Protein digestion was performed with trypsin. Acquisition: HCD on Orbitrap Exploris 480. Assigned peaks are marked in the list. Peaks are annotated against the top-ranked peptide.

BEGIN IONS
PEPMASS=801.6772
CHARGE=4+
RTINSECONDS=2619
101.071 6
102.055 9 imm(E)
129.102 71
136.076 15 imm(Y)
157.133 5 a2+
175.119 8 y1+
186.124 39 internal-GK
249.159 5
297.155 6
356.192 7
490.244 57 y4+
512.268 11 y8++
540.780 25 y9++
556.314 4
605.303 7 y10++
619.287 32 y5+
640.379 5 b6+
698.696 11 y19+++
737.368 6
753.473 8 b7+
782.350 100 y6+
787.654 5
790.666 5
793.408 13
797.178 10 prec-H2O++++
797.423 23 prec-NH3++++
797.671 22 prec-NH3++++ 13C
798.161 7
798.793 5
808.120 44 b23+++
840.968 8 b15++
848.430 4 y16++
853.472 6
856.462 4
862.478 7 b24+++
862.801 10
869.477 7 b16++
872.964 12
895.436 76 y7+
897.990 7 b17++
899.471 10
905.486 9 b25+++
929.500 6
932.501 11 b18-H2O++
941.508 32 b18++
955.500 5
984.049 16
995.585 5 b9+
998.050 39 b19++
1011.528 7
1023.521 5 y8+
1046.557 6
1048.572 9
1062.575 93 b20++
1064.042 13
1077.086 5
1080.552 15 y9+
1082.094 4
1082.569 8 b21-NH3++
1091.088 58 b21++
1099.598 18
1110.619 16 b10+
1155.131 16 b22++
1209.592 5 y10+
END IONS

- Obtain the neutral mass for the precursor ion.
  3202.680 Da, calculated as (m/z − 1.00728) × 4.

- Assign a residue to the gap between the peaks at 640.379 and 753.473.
  A difference of 113.094 is observed; it matches leucine or isoleucine (L/I), residue mass 113.084.

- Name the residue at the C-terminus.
  Arginine [R].

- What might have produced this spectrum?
  IARDLALLEDLERTAGGSLEGKLYEPMSR
Confidence: 0.99